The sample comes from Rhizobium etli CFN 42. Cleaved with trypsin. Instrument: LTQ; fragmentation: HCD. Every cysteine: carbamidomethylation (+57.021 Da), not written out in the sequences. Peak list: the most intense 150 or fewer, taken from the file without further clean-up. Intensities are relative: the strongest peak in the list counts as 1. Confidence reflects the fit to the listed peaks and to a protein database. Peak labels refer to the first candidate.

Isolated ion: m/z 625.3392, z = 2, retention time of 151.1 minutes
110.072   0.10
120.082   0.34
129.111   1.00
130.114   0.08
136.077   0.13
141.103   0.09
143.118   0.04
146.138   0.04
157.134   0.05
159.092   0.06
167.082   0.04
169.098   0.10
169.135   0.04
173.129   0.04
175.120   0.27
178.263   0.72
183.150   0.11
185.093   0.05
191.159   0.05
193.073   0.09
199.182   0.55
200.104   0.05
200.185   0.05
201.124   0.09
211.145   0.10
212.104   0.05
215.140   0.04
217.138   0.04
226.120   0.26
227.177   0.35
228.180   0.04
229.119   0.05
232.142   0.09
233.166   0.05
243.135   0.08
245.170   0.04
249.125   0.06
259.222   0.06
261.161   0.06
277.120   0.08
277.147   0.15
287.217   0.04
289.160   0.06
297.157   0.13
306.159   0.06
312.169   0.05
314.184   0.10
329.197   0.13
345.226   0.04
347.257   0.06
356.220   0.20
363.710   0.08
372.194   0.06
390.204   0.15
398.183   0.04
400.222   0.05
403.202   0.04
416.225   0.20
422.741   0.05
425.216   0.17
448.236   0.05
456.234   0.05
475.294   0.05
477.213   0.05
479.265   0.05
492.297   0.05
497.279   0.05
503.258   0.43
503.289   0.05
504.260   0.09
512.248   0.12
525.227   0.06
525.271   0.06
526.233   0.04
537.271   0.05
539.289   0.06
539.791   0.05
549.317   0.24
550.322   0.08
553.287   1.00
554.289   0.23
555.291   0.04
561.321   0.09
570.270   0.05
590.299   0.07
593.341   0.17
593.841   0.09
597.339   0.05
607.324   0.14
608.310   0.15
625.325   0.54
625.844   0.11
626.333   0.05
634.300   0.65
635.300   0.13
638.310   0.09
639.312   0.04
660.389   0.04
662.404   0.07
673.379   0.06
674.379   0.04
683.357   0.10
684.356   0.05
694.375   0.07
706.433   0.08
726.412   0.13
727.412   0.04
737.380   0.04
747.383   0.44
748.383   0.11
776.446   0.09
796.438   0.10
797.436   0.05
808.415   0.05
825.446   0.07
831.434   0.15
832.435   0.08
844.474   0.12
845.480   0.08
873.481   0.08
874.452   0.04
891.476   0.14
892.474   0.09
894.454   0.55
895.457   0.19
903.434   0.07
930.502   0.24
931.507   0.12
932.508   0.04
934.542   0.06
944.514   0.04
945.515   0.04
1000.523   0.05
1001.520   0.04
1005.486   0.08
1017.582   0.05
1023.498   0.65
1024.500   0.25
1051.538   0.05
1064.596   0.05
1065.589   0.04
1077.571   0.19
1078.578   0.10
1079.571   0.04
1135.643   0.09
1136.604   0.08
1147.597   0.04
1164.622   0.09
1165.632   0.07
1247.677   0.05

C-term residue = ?
The residue is arginine (R).

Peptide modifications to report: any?
None.

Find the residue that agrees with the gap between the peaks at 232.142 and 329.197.
The spacing comes out at 97.055. That corresponds to proline (P), residue mass 97.053.

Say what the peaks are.
y9+ = 1023.498 | y6+ = 634.300 | y8+ = 894.454 | a2+ = 199.182 | y7+ = 747.383 | y5+ = 503.258 | b2+ = 227.177 | Imm-F = 120.082 | y1+ = 175.120 | y9+ 13C = 1024.500 | y4+ = 416.225 | b3+ = 356.220 | y8+ 13C = 895.457 | int. LEF = 390.204 | y3+ = 329.197 | y6+ 13C = 635.300 | y9++ = 512.248 | y7+ 13C = 748.383 | y5+ 13C = 504.260 | y2+ = 232.142 | y9-H2O+ = 1005.486 | int. LEF-H2O = 372.194 | b4+ = 503.289 | y3-NH3+ = 312.169 | a4+ = 475.294 | a2+ 13C = 200.185 | b9-H2O+ = 1000.523 | b9-H2O+ 13C = 1001.520 | b2+ 13C = 228.180

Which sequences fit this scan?
LLEFLMSSPGR
Assignment confidence: 99%

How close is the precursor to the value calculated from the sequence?
Taking 625.3341 as the calculated m/z, the error equals +8.2 ppm.

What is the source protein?
Phosphate regulon transcriptional regulatory protein PhoB (phoB, Q2KCV3), residues 162 to 172.

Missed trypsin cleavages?
No site was missed.